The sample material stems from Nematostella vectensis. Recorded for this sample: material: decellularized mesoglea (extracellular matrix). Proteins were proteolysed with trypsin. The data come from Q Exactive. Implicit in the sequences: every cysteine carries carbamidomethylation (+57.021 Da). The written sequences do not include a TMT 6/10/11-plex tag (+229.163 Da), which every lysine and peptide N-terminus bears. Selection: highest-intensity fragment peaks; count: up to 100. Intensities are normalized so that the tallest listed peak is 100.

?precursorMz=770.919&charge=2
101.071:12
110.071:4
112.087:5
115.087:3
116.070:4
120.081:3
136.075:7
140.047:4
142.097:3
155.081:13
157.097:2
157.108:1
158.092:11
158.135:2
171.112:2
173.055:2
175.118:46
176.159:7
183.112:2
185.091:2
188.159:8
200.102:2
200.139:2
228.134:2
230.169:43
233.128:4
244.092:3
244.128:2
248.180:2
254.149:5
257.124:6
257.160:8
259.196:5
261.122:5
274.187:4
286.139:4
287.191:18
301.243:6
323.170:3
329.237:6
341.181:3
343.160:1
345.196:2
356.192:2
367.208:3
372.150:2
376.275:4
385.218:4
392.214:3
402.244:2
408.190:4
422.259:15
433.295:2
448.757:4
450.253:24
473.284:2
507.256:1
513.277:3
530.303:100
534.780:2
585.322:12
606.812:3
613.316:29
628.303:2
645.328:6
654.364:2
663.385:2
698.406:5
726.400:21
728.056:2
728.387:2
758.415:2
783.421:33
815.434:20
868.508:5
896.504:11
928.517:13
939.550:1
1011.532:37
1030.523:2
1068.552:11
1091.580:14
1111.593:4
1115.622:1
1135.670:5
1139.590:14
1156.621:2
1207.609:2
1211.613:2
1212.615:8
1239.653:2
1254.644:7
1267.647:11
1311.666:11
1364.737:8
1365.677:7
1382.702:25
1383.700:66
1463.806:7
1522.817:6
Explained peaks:
175.118 y1
274.187 y2
402.244 y3
473.284 y4
530.303 y5
645.328 y6
323.170 y6^2
758.415 y7
815.434 y8
928.517 y9
1091.580 y10
1254.644 y11
287.191 b1
450.253 b2
613.316 b3
726.400 b4
783.421 b5
896.504 b6
1011.532 b7
1068.552 b8
1139.590 b9
1267.647 b10
157.108 y1-H2O
158.092 y1-NH3
257.160 y2-NH3
385.218 y3-NH3
513.277 y5-NH3
628.303 y6-NH3
259.196 a1
422.259 a2
585.322 a3
698.406 a4
868.508 a6
1111.593 a9
1239.653 a10
171.112 LG internal
173.055 DG internal
200.102 AQ internal
200.139 QV-CO internal
228.134 QV internal
244.092 DGA internal
257.124 GAQ internal
286.139 GID internal
343.160 GIDG internal
356.192 GAQV internal
372.150 DGAQ internal
101.071 imm. Q
112.087 imm. R-NH3
136.075 imm. Y
230.169 cleaved tag
Hits:
1) GYYLGIDGAQVR (prob. 0.99)
Modified residues: only the fixed ones
Molecular formula: C67[13C]4H110N17[15N]O20
Share of listed intensity explained: 68%
Backbone bonds with an ion: 11 of 11
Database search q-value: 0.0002
Species: Nematostella vectensis
Residues the ladder does not order: none